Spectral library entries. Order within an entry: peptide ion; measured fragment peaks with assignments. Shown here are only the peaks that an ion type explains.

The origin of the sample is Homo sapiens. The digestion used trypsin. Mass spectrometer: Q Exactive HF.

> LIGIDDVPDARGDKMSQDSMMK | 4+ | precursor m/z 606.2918
BEGIN PEAKS
101.072;6 imm(Q)
129.102;47 y(1)-H2O
130.086;10 y(1)-NH3
143.118;86 internal-IG-CO
147.113;22 y(1)
171.112;24 internal-IG
199.180;100 a(2)
203.066;5 internal-DS
216.098;5 internal-SQ
227.175;22 b(2)
231.060;9 internal-DD
244.090;7 internal-QD
278.152;10 y(2)
284.195;9 b(3)
286.138;5 internal-GID
401.166;20 internal-GIDD
495.554;6 y(13)+++
496.222;9 y(4)
566.254;8 y(15)+++
742.837;30 y(13)++
826.344;9 y(7)
840.367;10 y(15)-NH3++
848.877;64 y(15)++
898.406;17 y(16)++
955.918;8 y(17)++
1013.427;22 y(18)++
END PEAKS
Confidence: firm, 99%